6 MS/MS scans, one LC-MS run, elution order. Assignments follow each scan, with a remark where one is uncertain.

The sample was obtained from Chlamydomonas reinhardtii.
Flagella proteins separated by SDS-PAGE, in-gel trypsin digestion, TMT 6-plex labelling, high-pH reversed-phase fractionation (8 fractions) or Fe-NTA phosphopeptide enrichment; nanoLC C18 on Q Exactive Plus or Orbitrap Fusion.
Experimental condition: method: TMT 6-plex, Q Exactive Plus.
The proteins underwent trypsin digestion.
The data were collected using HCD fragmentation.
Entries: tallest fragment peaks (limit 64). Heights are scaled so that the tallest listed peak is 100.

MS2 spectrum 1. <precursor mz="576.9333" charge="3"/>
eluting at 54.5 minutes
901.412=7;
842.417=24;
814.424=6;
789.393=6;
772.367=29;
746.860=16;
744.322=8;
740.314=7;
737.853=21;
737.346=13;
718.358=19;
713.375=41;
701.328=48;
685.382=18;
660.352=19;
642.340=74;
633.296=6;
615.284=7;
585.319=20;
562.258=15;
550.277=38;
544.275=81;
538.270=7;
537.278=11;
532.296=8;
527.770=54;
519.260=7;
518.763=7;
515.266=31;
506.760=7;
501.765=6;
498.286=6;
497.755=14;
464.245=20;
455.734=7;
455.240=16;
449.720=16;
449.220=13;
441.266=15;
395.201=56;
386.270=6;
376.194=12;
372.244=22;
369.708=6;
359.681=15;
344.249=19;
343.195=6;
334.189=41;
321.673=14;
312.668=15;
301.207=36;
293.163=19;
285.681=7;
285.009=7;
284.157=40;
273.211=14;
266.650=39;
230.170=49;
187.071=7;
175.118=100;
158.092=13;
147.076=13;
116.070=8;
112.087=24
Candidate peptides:
* (tmt)-AAS(ph)GSGAEAGEGGSRR, probability 0.70
* (tmt)-AASGS(ph)GAEAGEGGSRR, probability 0.25
Precursor neutral mass: 1727.778 Da
Peak identities (first sequence): y1 (175.118), precursor-H3PO4³⁺ (544.275), b6-H3PO4 (642.340), y8²⁺ (395.201), tag ion (230.170), y7-NH3 (701.328), b7-H3PO4 (713.375), y5²⁺ (266.650), b1 (301.207), y5-NH3 (515.266), y8-NH3 (772.367), b8-H3PO4 (842.417), imm R-NH3 (112.087), b2 (372.244), b5-H3PO4 (585.319), y7 (718.358), a2 (344.249), b3-H3PO4 (441.266), y7²⁺ (359.681), a1 (273.211), y1-NH3 (158.092), y5 (532.296), GE internal (187.071), b6 (740.314), y9-NH3 (901.412), y8 (789.393), b4-H3PO4 (498.286)

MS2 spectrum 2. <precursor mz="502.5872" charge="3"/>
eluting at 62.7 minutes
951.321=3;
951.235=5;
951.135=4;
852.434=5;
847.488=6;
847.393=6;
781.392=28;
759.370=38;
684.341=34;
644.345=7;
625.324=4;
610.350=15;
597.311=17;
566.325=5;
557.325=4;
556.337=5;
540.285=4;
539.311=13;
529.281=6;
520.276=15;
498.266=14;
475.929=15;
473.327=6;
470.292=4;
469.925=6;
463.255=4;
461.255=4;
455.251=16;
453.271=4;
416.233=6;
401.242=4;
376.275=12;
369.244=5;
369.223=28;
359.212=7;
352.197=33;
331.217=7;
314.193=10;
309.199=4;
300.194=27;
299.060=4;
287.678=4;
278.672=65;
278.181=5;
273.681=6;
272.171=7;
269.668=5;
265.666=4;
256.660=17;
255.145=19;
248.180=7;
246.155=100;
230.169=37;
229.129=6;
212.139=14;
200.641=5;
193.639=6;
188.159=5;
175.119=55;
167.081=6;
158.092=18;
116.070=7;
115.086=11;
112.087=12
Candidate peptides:
* (tmt)-RTS(ph)APSGGNPPR, probability 0.95
PTMs: a TMT 6/10/11-plex tag on the N-terminus and phosphorylation on S3
Intensity explained: 48%
Precursor neutral mass: 1504.740 Da
Peak identities: b3-H3PO4²⁺ (278.672), y1 (175.119), tag ion (230.169), y7 (684.341), y3-NH3 (352.197), y3 (369.223), y8 (781.392), y2-NH3 (255.145), y1-NH3 (158.092), y6 (597.311), b9-H3PO4²⁺ (520.276), imm R-NH3 (112.087), b4-H3PO4²⁺ (314.193), y2 (272.171), b1²⁺ (193.639), precursor-H3PO4³⁺ (469.925), b3-H3PO4 (556.337), y9 (852.434), b8-H3PO4²⁺ (463.255), b2-NH3 (470.292), y5 (540.285)

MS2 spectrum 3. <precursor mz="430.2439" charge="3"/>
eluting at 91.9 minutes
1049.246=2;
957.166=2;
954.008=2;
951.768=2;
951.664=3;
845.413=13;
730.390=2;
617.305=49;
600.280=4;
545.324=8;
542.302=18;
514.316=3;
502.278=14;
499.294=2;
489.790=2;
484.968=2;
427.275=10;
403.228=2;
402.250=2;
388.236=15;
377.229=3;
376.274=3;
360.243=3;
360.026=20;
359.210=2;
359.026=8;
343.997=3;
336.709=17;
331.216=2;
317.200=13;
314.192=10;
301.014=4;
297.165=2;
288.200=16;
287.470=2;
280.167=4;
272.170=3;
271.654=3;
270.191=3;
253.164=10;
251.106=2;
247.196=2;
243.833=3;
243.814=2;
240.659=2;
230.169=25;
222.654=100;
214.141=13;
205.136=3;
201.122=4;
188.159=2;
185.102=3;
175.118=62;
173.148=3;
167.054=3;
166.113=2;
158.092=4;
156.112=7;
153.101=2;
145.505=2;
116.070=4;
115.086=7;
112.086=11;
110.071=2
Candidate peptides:
* (tmt)-SANDIDIRR, probability 0.99
PTMs: a TMT 6/10/11-plex tag on the N-terminus
Intensity explained: 72%
Precursor neutral mass: 1287.710 Da
Peak identities: y3²⁺ (222.654), y1 (175.118), b4 (617.305), tag ion (230.169), y4-NH3 (542.302), y5²⁺ (336.709), b2 (388.236), b3 (502.278), b6 (845.413), y3-NH3²⁺ (214.141), b1 (317.200), imm R-NH3 (112.086), y2-NH3 (314.192), y3-NH3 (427.275), b4-NH3 (600.280), y4²⁺ (280.167), y1-NH3 (158.092), a2 (360.243), y4-NH3²⁺ (271.654), IR internal (270.191), y2²⁺ (166.113), b5 (730.390), y2 (331.216)

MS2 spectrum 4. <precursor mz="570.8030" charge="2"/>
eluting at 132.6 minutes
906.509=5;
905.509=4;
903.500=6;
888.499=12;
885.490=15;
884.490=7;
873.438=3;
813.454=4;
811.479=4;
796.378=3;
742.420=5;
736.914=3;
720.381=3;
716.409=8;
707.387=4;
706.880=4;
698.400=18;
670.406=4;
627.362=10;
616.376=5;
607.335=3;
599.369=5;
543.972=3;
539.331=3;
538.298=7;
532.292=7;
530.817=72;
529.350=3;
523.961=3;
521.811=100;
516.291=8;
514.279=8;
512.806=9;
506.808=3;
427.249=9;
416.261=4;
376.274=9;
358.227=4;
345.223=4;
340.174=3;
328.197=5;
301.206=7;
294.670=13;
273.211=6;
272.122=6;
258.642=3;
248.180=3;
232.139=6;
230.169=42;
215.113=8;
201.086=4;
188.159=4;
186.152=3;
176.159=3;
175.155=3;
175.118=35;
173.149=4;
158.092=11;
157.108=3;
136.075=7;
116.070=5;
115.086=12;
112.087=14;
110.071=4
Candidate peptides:
* (tmt)-AGS(ph)SLALGR, probability 0.98
PTMs: a TMT 6/10/11-plex tag on the N-terminus and phosphorylation on S3
Intensity explained: 51%
Precursor neutral mass: 1139.591 Da
Peak identities: precursor-H3PO4²⁺ (521.811), tag ion (230.169), y1 (175.118), b6-H3PO4 (698.400), imm R-NH3 (112.087), y1-NH3 (158.092), b5-H3PO4 (627.362), b3-H3PO4 (427.249), b4-H3PO4 (514.279), y2-NH3 (215.113), b1 (301.206), y2 (232.139), a1 (273.211), y8-H3PO4 (742.420), y6 (616.376), y3-NH3 (328.197), y3 (345.223), b2 (358.227), b7-H3PO4 (811.479), y4 (416.261), b6 (796.378), y1-H2O (157.108)

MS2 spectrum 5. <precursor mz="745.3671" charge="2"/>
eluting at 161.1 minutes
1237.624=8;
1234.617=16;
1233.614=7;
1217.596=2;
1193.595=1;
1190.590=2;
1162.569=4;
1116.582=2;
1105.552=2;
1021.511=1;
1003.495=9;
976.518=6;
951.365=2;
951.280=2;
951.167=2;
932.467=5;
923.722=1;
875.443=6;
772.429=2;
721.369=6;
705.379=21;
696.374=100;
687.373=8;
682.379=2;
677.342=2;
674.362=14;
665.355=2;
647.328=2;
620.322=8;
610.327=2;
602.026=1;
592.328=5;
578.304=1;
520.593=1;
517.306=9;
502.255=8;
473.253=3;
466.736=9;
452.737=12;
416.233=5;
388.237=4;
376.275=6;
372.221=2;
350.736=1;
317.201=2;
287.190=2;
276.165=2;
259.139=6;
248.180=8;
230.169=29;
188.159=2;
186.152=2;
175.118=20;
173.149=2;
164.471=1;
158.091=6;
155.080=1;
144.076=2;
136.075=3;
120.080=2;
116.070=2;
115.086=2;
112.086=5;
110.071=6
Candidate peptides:
* (tmt)-GEGFTAT(ph)GALTR, probability 0.95
PTMs: a TMT 6/10/11-plex tag on the N-terminus and phosphorylation on T7
Intensity explained: 59%
Precursor neutral mass: 1488.720 Da
Peak identities: precursor-H3PO4²⁺ (696.374), tag ion (230.169), y1 (175.118), y5 (517.306), b9-H3PO4 (1003.495), b4 (620.322), y1-NH3 (158.091), b5 (721.369), y2-NH3 (259.139), b7-H3PO4 (875.443), y10-H3PO4 (976.518), imm R-NH3 (112.086), b8-H3PO4 (932.467), a4 (592.328), b2 (416.233), a2 (388.237), b3 (473.253), y8-H3PO4 (772.429), b1 (287.190), b10-H3PO4 (1116.582), y11-H3PO4 (1105.552), imm F (120.080), y2 (276.165), y3-NH3 (372.221)

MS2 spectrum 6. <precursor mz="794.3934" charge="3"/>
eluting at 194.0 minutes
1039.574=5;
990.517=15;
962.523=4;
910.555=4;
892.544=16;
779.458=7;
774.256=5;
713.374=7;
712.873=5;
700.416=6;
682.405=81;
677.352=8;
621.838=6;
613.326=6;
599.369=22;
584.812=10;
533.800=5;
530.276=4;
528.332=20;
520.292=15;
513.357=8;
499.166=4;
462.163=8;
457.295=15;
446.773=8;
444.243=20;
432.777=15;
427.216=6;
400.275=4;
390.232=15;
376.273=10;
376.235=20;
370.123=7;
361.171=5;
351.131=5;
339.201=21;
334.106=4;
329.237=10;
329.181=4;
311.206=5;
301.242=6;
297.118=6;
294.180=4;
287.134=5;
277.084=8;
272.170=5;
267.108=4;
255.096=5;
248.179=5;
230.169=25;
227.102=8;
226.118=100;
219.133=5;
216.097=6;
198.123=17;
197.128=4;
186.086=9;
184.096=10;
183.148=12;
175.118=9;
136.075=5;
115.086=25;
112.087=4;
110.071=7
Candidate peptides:
* (tmt)-VQAAT(ph)PIM(ox)EGQANTSLPQIS, probability 0.99
PTMs: a TMT 6/10/11-plex tag on the N-terminus, phosphorylation on T5 and oxidation on M8
Intensity explained: 40%
Precursor neutral mass: 2380.158 Da
Peak identities: b5-H3PO4 (682.405), tag ion (230.169), b4 (599.369), LPQ internal (339.201), b3 (528.332), y4 (444.243), b7-H3PO4 (892.544), b7 (990.517), b2 (457.295), b1 (329.237), M(ox)EGQ internal (462.163), b6-H3PO4 (779.458), a1 (301.242), y4-NH3 (427.216), b8-H3PO4 (1039.574), y2 (219.133), ANT internal (287.134), M(ox)EG internal (334.106), a7 (962.523), y3-H2O (329.181)